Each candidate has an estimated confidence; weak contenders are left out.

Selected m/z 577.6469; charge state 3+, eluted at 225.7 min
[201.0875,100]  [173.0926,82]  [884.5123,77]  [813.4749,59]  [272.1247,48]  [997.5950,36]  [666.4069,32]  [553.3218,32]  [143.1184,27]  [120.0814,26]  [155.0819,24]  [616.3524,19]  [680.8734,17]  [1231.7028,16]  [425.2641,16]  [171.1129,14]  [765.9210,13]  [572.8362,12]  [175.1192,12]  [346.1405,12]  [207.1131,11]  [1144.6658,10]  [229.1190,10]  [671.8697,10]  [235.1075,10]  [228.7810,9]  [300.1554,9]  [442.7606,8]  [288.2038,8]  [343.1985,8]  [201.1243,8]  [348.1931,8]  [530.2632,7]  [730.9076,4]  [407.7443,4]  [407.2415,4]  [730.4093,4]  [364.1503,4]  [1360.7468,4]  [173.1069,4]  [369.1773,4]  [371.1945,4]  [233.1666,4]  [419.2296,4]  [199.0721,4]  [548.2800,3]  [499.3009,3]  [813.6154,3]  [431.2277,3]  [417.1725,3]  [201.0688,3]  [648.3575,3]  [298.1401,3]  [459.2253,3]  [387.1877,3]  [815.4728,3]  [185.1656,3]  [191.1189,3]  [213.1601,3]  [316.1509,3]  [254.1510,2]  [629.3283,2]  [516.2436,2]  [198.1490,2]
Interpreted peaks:
| m/z | ion |
|---|---|
| 175.1192 | y1+ +R |
| 288.2038 | y2+ +L |
| 425.2641 | y3+ +H |
| 553.3218 | y4+ +Q |
| 666.4069 | y5+ +I |
| 813.4749 | y6+ +F |
| 407.2415 | y6++ |
| 884.5123 | y7+ +A |
| 442.7606 | y7++ |
| 997.5950 | y8+ +L |
| 499.3009 | y8++ |
| 1144.6658 | y9+ +F |
| 572.8362 | y9++ |
| 1231.7028 | y10+ +S |
| 616.3524 | y10++ |
| 1360.7468 | y11+ +Q[+0.9840] |
| 680.8734 | y11++ |
| 730.4093 | y12++ +V |
| 765.9210 | y13++ +A |
| 201.0875 | b2+ +AE |
| 272.1247 | b3+ +A |
| 371.1945 | b4+ +V |
| 671.8697 | y11-H2O++ |
| 173.0926 | a2+ |
| 343.1985 | a4+ |
| 143.1184 | internal AV-CO |
| 171.1129 | internal AV |
| 201.1243 | internal VQ[+0.9840]-CO |
| 207.1131 | internal SF-CO |
| 229.1190 | internal VQ[+0.9840] |
| 235.1075 | internal SF |
| 298.1401 | internal VQ[+0.9840]S-H2O |
| 300.1554 | internal EAV |
| 316.1509 | internal VQ[+0.9840]S |
| 346.1405 | internal Q[+0.9840]SF-H2O |
| 348.1931 | internal SFL |
| 364.1503 | internal Q[+0.9840]SF |
| 387.1877 | internal AVQ[+0.9840]S |
| 419.2296 | internal SFLA |
| 120.0814 | imm(F) |
| 407.7443 | y6++ isotope |
| 730.9076 | y12++ isotope |
Proposed peptides: {"AEAVQ[+0.9840]SFLAFIQHLR": "99%"}
Modified residues: deamidation on Q5
Chemical formula: C80H123N21O22
Explained intensity: 89%
Bonds covered: 13 of 14
From protein: Microsomal triglyceride transfer protein large subunit (Mttp, O08601)
Protein's organism: Mus musculus

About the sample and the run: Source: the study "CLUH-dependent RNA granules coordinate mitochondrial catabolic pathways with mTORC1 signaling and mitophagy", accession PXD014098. Sample: Mus musculus. The sample: material: primary hepatocytes; genotype: liver-specific Cluh knockout. The protease used was trypsin. Measured on Q Exactive (HCD).